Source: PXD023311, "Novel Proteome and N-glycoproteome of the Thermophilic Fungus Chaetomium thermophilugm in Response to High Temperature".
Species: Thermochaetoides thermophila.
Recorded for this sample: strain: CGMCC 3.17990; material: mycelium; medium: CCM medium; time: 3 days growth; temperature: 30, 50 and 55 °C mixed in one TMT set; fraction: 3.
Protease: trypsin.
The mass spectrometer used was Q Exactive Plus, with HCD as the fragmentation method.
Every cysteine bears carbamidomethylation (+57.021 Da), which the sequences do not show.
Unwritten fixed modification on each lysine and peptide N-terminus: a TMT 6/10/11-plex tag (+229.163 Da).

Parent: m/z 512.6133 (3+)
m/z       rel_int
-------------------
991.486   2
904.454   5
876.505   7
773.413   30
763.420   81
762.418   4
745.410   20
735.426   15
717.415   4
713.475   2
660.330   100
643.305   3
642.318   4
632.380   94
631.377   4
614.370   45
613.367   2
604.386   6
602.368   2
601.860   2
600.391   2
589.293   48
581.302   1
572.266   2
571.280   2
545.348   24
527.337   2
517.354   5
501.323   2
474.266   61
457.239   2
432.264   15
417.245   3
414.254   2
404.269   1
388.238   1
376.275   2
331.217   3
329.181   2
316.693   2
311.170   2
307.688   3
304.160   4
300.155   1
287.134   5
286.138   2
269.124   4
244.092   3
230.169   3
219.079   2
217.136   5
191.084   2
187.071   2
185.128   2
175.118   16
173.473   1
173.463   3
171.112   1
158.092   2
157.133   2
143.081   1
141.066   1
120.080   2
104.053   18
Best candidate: TTLSMIADGLER
Est. probability: 0.99
Modified residues: only the fixed ones
Theoretical neutral mass: 1534.8228 Da
Intensity explained: 92%
Bonds covered: 11 of 11
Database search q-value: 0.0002
Protein match: Nucleoporin NIC96 (NIC96, G0S024)
Protein positions: 259-270
Species: Chaetomium thermophilum
Measured neutral mass: 1534.818 Da
Residues whose order the peaks leave open: none
Interpreted peaks: 104.053: imm. M | 157.133: internal IA-CO | 158.092: y1-NH3 | 171.112: internal GL | 175.118: y1 | 185.128: internal IA | 187.071: internal AD | 191.084: internal SM-CO | 219.079: internal SM | 230.169: cleaved tag | 244.092: internal ADG | 286.138: internal DGL | 287.134: y2-NH3 | 300.155: internal IAD | 304.160: y2 | 331.217: b1 | 404.269: a2 | 414.254: b2-H2O | 417.245: y3 | 432.264: b2 | 457.239: y4-NH3 | 474.266: y4 | 517.354: a3 | 527.337: b3-H2O | 545.348: b3 | 571.280: y5-H2O | 572.266: y5-NH3 | 589.293: y5 | 604.386: a4 | 614.370: b4-H2O | 632.380: b4 | 642.318: y6-H2O | 643.305: y6-NH3 | 660.330: y6 | 735.426: a5 | 745.410: b5-H2O | 763.420: b5 | 773.413: y7 | 876.505: b6 | 904.454: y8 | 991.486: y9